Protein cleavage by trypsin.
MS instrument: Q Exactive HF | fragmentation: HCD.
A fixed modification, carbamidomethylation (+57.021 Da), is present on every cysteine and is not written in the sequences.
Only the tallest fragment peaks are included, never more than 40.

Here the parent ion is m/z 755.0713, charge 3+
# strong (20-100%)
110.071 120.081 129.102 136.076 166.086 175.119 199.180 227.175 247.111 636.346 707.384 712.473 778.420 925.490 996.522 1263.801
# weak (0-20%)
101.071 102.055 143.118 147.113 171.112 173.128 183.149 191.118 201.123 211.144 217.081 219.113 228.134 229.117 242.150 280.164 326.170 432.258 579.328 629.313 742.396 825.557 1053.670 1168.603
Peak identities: 175.119 y1+ +R, 432.258 y4+ +GSL, 579.328 y5+ +F, 636.346 y6+ +G, 707.384 y7+ +A, 778.420 y8+ +A, 925.490 y9+ +F, 996.522 y10+ +A, 227.175 b2+ +LL, 629.313 b6+, 742.396 b7+ +L, 1168.603 b11+, 199.180 a2+, 143.118 int VA-CO, 171.112 int VA, 173.128 int LS-CO, 183.149 int LP-CO, 191.118 int AF-CO, 201.123 int LS, 211.144 int LP, 217.081 int DT, 219.113 int AF, 229.117 int DL, 326.170 int DLP, 102.055 imm. E, 120.081 imm. F
Matches:
1. LLADTDLPLSEVAFAAGFGSLR, 99%
Mods: none
Elemental formula: C103H163N25O32
Explained intensity: 66%
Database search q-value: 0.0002